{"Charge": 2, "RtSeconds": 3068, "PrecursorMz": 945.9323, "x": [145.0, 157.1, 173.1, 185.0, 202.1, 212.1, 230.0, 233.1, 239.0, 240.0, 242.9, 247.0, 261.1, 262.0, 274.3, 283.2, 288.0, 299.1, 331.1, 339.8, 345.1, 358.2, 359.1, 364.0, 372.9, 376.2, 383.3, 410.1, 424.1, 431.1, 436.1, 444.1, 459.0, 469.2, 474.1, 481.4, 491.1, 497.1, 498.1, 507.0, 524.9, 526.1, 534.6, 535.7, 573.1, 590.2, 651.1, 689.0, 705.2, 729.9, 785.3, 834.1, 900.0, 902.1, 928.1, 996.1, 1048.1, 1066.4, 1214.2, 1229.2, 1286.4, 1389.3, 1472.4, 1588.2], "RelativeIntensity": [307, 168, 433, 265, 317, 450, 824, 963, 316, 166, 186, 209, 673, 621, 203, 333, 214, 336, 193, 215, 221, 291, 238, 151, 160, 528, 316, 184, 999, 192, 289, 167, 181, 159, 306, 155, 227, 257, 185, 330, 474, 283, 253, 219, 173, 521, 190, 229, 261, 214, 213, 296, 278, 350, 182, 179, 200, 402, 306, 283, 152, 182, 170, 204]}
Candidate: TATKPYYTMEDVN[Deamidated]NDK (confidence 95%)
PTMs: deamidation on N13
Elemental formula: C81H123N19O31S
Calculated mass: 1889.8353 Da
Precursor mass error: +7.8 ppm
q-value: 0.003
Fragment annotation: [(376.2, "y3"), (491.1, "y4"), (590.2, "y5"), (705.2, "y6"), (834.1, "y7"), (1066.4, "y9"), (1229.2, "y10"), (173.1, "b2"), (274.3, "b3"), (358.2, "y3-H2O"), (573.1, "y5-NH3"), (145.0, "a2"), (474.1, "y4-NH3 or y8-H2O++")]

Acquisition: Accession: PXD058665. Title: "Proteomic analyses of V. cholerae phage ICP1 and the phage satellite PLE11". Species in the dataset: Vibrio cholerae O1 biovar El Tor str. N16961 and Vibrio phage ICP1_2006_E. Enzyme: trypsin. Instrument: Orbitrap Fusion Lumos; fragmentation: HCD. MS2 resolution: low (0.5 m/z tolerance).